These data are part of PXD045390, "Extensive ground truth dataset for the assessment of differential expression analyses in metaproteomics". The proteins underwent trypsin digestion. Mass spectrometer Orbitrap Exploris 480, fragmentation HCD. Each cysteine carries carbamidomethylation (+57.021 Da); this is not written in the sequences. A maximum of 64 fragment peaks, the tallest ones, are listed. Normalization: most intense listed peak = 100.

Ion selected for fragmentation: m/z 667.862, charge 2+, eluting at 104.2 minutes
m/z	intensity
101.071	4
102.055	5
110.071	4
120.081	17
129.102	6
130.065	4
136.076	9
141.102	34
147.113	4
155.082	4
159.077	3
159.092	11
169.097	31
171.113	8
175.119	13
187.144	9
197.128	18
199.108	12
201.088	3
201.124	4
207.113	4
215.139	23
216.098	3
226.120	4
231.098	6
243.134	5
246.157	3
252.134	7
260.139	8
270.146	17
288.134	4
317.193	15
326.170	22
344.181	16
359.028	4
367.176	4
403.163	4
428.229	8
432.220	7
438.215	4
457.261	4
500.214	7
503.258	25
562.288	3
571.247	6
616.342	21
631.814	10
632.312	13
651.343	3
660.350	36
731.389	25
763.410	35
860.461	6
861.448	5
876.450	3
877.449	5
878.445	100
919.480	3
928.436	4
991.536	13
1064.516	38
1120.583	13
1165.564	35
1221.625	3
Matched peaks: {"102.055": "immonium E", "120.081": "immonium F", "175.119": "y1", "187.144": "a2", "197.128": "b2-H2O", "215.139": "b2", "326.170": "b3-H2O", "344.181": "b3", "457.261": "b4", "660.350": "y6", "731.389": "y7", "878.445": "y8", "991.536": "y9", "1120.583": "y10", "1221.625": "y11"}
Match: ITEIFAPAM[Oxidation]LGR
Posterior probability: 0.85
Modified residues: oxidation on M9
Formula: C60H99N15O17S
Explained intensity: 40%
Backbone bonds with an ion: 7 of 11